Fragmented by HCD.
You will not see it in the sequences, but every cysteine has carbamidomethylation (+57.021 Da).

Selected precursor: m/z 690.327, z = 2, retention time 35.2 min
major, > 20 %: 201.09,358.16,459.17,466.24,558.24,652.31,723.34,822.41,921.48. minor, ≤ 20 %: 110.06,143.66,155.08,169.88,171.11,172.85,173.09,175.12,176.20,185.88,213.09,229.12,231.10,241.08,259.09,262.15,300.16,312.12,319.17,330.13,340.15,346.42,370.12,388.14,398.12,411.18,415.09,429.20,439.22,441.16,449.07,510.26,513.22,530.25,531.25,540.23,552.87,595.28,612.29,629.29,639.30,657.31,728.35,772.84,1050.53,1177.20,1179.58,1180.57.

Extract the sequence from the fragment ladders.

Taking the precursor at m/z 690.327 with its charge of 2+, we get a neutral mass of 1378.639 Da.

With water plus a proton (19.018) as the starting point, the y ladder from the C-terminus reads:
y1 175.12: +156.10 = R
y2 262.15: +87.03 = S
y3 319.17: +57.02 = G
y4 466.24: +147.07 = F
y5 595.28: +129.04 = E
y6 652.31: +57.03 = G
y7 723.34: +71.03 = A
y8 822.41: +99.07 = V
y9 921.48: +99.07 = V
y10 1050.53: +129.05 = E
Delta (MH+ - last y): 329.12 = a stretch of undetermined residues

b series read N-terminus first; origin at a proton (1.007):
b2 201.09: +200.08 = a gap, perhaps A + E
b3 330.13: +129.04 = E
b4 459.17: +129.04 = E
b5 558.24: +99.07 = V
b6 657.31: +99.07 = V
b7 728.35: +71.04 = A

Result: <gap 200.08>EEVVAGEFGSR, incomplete where a mass is shown.

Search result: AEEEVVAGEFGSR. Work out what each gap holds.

The gap of 200.08 is AE, calculated 200.080.
Calculated mass 1378.636 Da; observed 1378.639 Da.

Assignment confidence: 99%
Labelled peaks:
175.12 y1
262.15 y2
319.17 y3
466.24 y4
595.28 y5
652.31 y6
723.34 y7
822.41 y8
921.48 y9
1050.53 y10
201.09 b2
330.13 b3
459.17 b4
558.24 b5
657.31 b6
728.35 b7
312.12 b3-H2O
441.16 b4-H2O
540.23 b5-H2O
639.30 b6-H2O
173.09 a2
171.11 internal VA
229.12 internal EV
231.10 internal EE-CO
241.08 internal EE-H2O
259.09 internal EE
340.15 internal EEV-H2O
358.16 internal EEV
370.12 internal EEE-H2O
388.14 internal EEE